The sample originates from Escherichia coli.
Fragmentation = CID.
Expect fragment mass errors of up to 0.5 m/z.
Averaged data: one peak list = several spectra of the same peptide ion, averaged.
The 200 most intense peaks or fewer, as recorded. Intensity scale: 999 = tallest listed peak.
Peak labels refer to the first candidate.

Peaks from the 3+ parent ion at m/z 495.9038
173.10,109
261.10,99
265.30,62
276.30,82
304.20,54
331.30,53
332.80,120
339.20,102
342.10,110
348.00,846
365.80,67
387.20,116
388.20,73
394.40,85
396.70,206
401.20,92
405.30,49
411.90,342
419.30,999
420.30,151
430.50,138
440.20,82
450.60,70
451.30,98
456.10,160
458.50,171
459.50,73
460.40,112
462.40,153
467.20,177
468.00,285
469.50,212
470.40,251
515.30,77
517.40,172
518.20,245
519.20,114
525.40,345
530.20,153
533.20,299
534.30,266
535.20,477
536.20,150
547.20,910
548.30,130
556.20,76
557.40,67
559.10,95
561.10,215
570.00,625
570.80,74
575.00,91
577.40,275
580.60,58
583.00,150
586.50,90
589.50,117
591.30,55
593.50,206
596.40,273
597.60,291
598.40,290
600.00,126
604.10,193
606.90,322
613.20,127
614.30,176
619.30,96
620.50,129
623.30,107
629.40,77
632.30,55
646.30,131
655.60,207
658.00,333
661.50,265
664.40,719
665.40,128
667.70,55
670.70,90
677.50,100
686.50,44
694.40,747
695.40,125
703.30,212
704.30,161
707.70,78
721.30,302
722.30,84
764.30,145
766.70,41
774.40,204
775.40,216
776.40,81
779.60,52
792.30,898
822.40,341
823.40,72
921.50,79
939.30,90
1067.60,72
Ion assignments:
261.10 y2
304.20 b3-H2O
348.00 y3
396.70 b8²⁺
401.20 y4-H2O
411.90 y8²⁺
419.30 y4
420.30 y4 iso1
470.40 b9²⁺
518.20 b5-NH3
519.20 b5-NH3 iso1
525.40 b10-H2O²⁺ or y10²⁺
530.20 y5-NH3
535.20 b5
536.20 b5 iso1
547.20 y5
548.30 y5 iso1
570.00 b11²⁺
583.00 y11²⁺
613.20 b12²⁺
646.30 b6-H2O
664.40 y12²⁺ or b6
694.40 y6
695.40 y6 iso1
707.70 y13²⁺
721.30 b7
722.30 b7 iso1
792.30 b8
822.40 y8
823.40 y8 iso1
939.30 b9
1067.60 b10
Matches:
1. ASYNVEGAFQASNK (confidence 0.99)
Mods: none
Elemental formula: C64H96N18O23
Monoisotopic mass: 1484.6896 Da
From protein: Uncharacterized lipoprotein YajG (yajG, P0ADA5)
Position in protein: 147-160
Organism: Escherichia coli
Stretches of unproven order: S2-Y3, N4-V5, N13-K14